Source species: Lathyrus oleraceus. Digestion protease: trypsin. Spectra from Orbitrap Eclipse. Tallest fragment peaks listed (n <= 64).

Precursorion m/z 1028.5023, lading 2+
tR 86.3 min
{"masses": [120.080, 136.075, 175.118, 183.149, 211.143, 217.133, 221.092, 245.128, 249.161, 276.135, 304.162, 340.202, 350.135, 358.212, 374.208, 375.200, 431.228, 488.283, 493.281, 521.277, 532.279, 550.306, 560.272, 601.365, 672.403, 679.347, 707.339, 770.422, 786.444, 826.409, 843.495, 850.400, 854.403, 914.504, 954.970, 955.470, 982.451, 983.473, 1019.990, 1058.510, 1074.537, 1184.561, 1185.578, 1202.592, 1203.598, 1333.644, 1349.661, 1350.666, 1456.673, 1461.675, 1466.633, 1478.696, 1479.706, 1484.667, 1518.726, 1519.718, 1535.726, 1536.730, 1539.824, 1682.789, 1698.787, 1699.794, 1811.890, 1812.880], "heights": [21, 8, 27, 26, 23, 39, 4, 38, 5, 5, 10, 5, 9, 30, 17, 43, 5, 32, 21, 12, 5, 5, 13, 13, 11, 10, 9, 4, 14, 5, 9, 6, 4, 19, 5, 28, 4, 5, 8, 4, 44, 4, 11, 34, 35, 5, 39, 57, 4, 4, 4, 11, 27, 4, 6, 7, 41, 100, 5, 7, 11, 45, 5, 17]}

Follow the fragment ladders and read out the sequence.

The precursor ion at m/z 1028.5023 carries charge 2+, so its neutral mass is 2054.990 Da.

The y ions, taken from the C-terminus, build up from water plus a proton (19.018):
y1 175.118: +156.100 = R
y2 304.162: +129.044 = E
y3 375.200: +71.038 = A
y4 488.283: +113.083 = L/I
y5 601.365: +113.082 = L/I
y6 672.403: +71.038 = A
y7 786.444: +114.041 = N
y8 914.504: +128.060 = Q
y9 1074.537: +160.033 = C(+57.02)
y10 1202.592: +128.055 = Q
y11 1349.661: +147.069 = F
y12 1478.696: +129.035 = E
y13 1535.726: +57.030 = G
y14 1698.787: +163.061 = Y
y15 1811.890: +113.103 = L/I
Last y -> MH+ (whole peptide): 244.11 = a gap, perhaps F + P, or L/I + M, or M(+15.99) + P

Start at 1.007 (a proton) and follow the b series from the N-terminus:
b2 245.128: +244.121 = a gap, perhaps F + P, or L/I + M
b3 358.212: +113.084 = L/I
b4 521.277: +163.065 = Y
b? 707.339: +186.062 = a gap, perhaps W, or A + D, or E + G
b? 854.403: +147.064 = F

So far the sequence reads (244.121 Da)LYGEFQC(+57.02)QNALLAER, with masses in place of the unread parts. L is written for L/I.

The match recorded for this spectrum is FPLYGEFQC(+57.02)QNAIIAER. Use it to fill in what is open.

244.121: FP, 244.121 by calculation
Its calculated mass is 2054.988 Da, and the precursor gives 2054.990.

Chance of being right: 99%
Peak assignments: {"120.080": "immonium F", "136.075": "immonium Y", "175.118": "y1", "183.149": "internal-PL-CO", "211.143": "internal-PL", "217.133": "a2", "221.092": "internal-YG", "245.128": "b2", "276.135": "internal-FQ", "304.162": "y2", "340.202": "b3-H2O", "350.135": "internal-YGE", "358.212": "b3", "374.208": "internal-PLY", "375.200": "y3", "431.228": "internal-PLYG", "488.283": "y4", "493.281": "a4", "521.277": "b4", "560.272": "internal-PLYGE", "601.365": "y5", "672.403": "y6", "679.347": "a6", "707.339": "b6", "786.444": "y7", "826.409": "a7", "854.403": "b7", "914.504": "y8", "954.970": "y16^2", "1019.990": "precursor-NH3^2", "1074.537": "y9", "1185.578": "y10-NH3", "1202.592": "y10", "1203.598": "y10 13C", "1349.661": "y11", "1350.666": "y11 13C", "1461.675": "y12-NH3", "1478.696": "y12", "1535.726": "y13", "1698.787": "y14", "1811.890": "y15"}